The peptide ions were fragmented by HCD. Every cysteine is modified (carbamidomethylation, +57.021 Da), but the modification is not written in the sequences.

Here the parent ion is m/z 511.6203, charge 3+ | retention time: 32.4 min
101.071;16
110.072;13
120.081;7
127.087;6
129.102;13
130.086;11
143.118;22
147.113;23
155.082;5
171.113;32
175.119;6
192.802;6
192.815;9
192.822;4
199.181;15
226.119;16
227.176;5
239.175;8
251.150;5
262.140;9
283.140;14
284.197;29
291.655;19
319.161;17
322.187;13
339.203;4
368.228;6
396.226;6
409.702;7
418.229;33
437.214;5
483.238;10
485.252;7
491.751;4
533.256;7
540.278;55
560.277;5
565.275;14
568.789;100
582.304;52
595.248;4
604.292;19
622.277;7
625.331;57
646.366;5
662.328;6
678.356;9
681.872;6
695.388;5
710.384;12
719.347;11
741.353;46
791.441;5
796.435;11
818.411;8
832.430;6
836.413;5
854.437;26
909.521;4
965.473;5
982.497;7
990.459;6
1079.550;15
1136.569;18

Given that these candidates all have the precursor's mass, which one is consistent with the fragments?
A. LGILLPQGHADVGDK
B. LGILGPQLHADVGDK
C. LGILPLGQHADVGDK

LGILGPQLHADVGDK (B). Ion matches (b and y): 14 for A, 19 for B and 14 for C.

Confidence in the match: 0.99
Identified fragments: 101.07 immonium Q, 110.07 immonium H, 127.09 int. GP-28, 129.10 y1-18, 130.09 y1-17, 143.12 a2, 147.11 y1, 155.08 int. GP, 171.11 b2, 199.18 int. IL-28, 226.12 int. PQ, 227.18 int. IL, 251.15 int. LH, 262.14 y2, 283.14 int. GPQ, 284.20 b3, 319.16 y3, 322.19 int. LHA, 339.20 int. PQL, 396.23 int. LGPQ, 418.23 y4, 437.21 int. LHAD, 483.24 y9-17^2, 491.75 y9^2, 533.26 y5, 540.28 y10^2, 560.28 y11-17^2, 568.79 y11^2, 604.29 y6, 625.33 y12^2, 662.33 int. PQLHAD, 681.87 y13^2, 710.38 y14^2, 741.35 y7, 854.44 y8, 965.47 y9-17, 982.50 y9, 1079.55 y10, 1136.57 y11